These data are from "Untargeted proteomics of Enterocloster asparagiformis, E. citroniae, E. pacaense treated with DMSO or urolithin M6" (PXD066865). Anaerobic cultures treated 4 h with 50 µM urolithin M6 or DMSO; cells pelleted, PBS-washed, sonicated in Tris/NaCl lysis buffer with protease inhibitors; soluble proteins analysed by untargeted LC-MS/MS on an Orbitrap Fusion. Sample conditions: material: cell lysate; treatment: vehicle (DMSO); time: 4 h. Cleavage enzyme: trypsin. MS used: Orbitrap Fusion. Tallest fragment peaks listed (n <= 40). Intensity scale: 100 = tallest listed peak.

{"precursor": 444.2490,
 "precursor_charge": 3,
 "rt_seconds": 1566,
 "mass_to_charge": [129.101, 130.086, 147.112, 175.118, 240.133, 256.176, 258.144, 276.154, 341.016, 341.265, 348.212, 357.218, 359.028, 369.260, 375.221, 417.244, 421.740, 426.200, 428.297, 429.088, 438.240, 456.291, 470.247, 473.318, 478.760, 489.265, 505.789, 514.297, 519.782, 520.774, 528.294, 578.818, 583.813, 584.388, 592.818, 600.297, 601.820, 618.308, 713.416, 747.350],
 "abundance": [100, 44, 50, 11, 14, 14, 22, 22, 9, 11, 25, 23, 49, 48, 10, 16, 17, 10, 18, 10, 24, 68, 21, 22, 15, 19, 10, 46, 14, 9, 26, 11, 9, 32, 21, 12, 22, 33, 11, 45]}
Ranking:
1. RVLSKEENVEK, 0.99
Formula: C56H99N17O20
Mass error: -0.0 ppm
Cleavages seen: 9 of 10
Neutral mass: 1329.725 Da
Order taken from the database: R1-V2
Peak identities: y1-H2O (129.101), y1-NH3 (130.086), y1 (147.112), b2 (256.176), y2-H2O (258.144), y2 (276.154), a3 (341.265), b6-H2O++ (348.212), b6++ (357.218), b3 (369.260), y3 (375.221), b7++ (421.740), a4 (428.297), precursor-H2O+++ (438.240), b4 (456.291), b8-NH3++ (470.247), b8++ (478.760), y4 (489.265), b9-NH3++ (519.782), b9++ (528.294), y10-H2O++ (578.818), b10-H2O++ (583.813), b5 (584.388), b10++ (592.818), y5-H2O (600.297), y5 (618.308), y6 (747.350)